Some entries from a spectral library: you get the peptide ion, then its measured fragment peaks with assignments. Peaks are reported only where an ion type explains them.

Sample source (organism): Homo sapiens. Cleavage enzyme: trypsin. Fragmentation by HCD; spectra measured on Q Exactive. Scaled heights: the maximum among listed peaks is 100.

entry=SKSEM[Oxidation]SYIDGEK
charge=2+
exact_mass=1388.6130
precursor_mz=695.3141
129.1021, 100% <y1-H2O> / 130.0860, 5% <y1-NH3>
147.1126, 17% <y1> / 198.1235, 9% <b2-H2O>
199.1074, 2% <b2-NH3> / 216.1342, 26% <b2>
285.1554, 5% <b3-H2O> / 303.1659, 4% <b3>
333.1763, 19% <y3> / 364.1160, 2% <int SEM[Oxidation]>
448.2017, 10% <y4> / 515.2460, 2% <b5-CH4SO>
561.2858, 6% <y5> / 619.7988, 2% <y11-CH4SO^2>
651.7991, 7% <y11^2> / 663.3124, 15% <parent-CH4SO^2>
686.3089, 7% <parent-H2O^2> / 724.3514, 2% <y6>
811.3823, 11% <y7> / 894.4154, 8% <y8-CH4SO>
958.4166, 9% <y8> / 993.4515, 4% <b9-CH4SO>
1023.4588, 4% <y9-CH4SO> / 1057.4485, 6% <b9>
1087.4581, 6% <y9> / 1110.4908, 31% <y10-CH4SO>
1156.4824, 5% <y10-H2O> / 1174.4907, 33% <y10>
1179.5090, 2% <b11-CH4SO> / 1243.5067, 2% <b11>
ID confidence: high, 99%

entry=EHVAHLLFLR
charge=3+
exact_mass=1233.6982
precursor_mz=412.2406
110.0714, 100% <H immonium> / 120.0808, 85% <F immonium>
175.1189, 27% <y1> / 181.1085, 9% <int AH-CO>
209.1033, 23% <int AH> / 233.1647, 15% <int LF-CO>
237.1345, 8% <int HV> / 249.0980, 31% <b2-H2O>
261.1589, 11% <int LF> / 267.1084, 13% <b2>
278.6351, 14% <b5-H2O^2> / 288.2025, 10% <y2>
308.1715, 11% <int HVA> / 322.1877, 11% <int AHL>
348.1673, 13% <b3-H2O> / 366.1770, 9% <b3>
369.2252, 10% <y9^3> / 399.7526, 19% <y6^2>
419.2035, 15% <b4-H2O> / 435.2708, 68% <y3>
437.2150, 8% <b4> / 445.2282, 8% <int HVAH>
546.2755, 9% <a5> / 548.3546, 95% <y4>
556.2614, 24% <b5-H2O> / 574.2728, 14% <b5>
661.4383, 42% <y5>
ID confidence: high, 99%

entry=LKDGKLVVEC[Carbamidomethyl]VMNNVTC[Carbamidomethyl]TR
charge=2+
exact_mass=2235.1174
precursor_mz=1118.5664
175.1190, 12% <y1> / 242.1855, 8% <b2>
276.1658, 3% <y2> / 301.1489, 9% <int KDG>
357.2112, 11% <b3> / 396.2220, 4% <b4-H2O>
414.2325, 10% <b4> / 429.2437, 8% <int KDGK>
436.1943, 10% <y3> / 524.3198, 6% <b5-H2O>
537.2441, 19% <y4> / 542.3284, 43% <b5>
627.4173, 4% <a6> / 636.3079, 8% <y5>
637.4025, 32% <b6-H2O> / 655.4127, 33% <b6>
726.4813, 7% <a7> / 736.4628, 11% <b7-H2O>
750.3478, 11% <y6> / 754.4814, 52% <b7>
853.5490, 34% <b8> / 864.3967, 18% <y7>
940.4620, 17% <y16^2> / 982.5919, 21% <b9>
995.4360, 32% <y8> / 997.9755, 15% <y17^2>
1062.0122, 8% <y18^2> / 1094.4999, 14% <y9>
1109.5558, 19% <parent-H2O^2> / 1110.0565, 40% <parent-NH3^2>
1241.6832, 8% <b11> / 1254.5352, 45% <y10>
1383.5786, 82% <y11> / 1465.6082, 3% <y12-NH3>
1482.6472, 100% <y12> / 1486.7643, 3% <b13>
1581.7191, 63% <y13> / 1694.8031, 45% <y14>
1699.8673, 7% <b15>
ID confidence: high, 99%